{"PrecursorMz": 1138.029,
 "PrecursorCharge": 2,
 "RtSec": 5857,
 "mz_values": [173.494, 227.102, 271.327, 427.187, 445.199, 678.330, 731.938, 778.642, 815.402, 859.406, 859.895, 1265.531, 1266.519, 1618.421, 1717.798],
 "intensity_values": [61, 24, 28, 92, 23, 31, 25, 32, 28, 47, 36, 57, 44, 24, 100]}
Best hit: EDLSLPELLDEEDVLQEC[+58.0055]K
Probability correct: 60%
Assignments:
- y14+, 1717.798
- b4-H2O+, 427.187
- y10+, 1265.531
- y14++, 859.406
- int PE, 227.102
- b4+, 445.199

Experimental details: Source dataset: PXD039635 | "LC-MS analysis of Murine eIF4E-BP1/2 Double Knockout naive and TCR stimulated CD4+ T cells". The sample was sourced from Mus musculus. Proteomes of naive CD4+ T cells from eIF4E-BP1/2 double knockout and wild type mice are compared before and after 48 h TCR stimulation. The design tests the effect of loss of the eIF4E-binding proteins and of T cell stimulation. Enzymatic digestion was performed using trypsin. Spectrometer: Orbitrap Fusion.